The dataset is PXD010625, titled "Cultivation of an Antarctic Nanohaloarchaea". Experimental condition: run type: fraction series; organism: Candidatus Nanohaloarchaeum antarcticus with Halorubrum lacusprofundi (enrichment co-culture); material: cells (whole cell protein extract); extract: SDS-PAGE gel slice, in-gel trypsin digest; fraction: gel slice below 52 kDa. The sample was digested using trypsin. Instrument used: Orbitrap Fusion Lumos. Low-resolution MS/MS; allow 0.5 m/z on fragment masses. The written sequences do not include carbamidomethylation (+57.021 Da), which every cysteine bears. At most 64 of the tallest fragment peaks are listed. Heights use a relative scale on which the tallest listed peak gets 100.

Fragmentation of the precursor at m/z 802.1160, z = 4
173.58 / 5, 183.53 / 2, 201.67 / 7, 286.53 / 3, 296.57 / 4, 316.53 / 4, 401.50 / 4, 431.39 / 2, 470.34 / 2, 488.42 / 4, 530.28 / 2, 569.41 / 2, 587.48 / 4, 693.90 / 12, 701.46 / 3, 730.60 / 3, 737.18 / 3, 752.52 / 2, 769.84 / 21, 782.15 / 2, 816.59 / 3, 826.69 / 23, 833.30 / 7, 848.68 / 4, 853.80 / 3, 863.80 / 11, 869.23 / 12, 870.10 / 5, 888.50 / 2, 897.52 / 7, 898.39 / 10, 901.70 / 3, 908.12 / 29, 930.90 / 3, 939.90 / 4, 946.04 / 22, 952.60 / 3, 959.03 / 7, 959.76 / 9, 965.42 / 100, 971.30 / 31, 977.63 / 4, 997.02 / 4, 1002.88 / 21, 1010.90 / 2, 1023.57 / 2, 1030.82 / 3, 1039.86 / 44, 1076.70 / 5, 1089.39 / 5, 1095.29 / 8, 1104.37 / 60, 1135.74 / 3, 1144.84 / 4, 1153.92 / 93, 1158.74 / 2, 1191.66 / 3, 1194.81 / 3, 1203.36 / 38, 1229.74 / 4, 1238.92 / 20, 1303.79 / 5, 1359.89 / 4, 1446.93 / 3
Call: EALGDDEAVVEHFEETSRDVEFWNPER
Reliability: confident, 99%
Molecular formula: C139H201N37O51
Monoisotopic mass: 3204.4272 Da
Share of listed intensity explained: 54%
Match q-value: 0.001
Measured neutral mass: 3204.435 Da
Order not shown by the fragments: E1-A2, E14-R18, E21-F22, W23-R27
Peak annotations: y(5) at 701.46, y(18)³⁺ at 769.84, y(21)³⁺ at 869.23, y(14)²⁺ at 897.52, y(23)³⁺ at 946.04, y(15)²⁺ at 971.30, y(7) at 977.63, y(25)³⁺ at 1002.88, y(16)²⁺ at 1039.86, y(8) at 1076.70, y(17)-H2O²⁺ or y(17)-NH3²⁺ at 1095.29, y(17)²⁺ at 1104.37, y(18)²⁺ at 1153.92, y(9) at 1191.66, y(19)²⁺ at 1203.36, y(20)²⁺ at 1238.92, y(24)²⁺ at 1446.93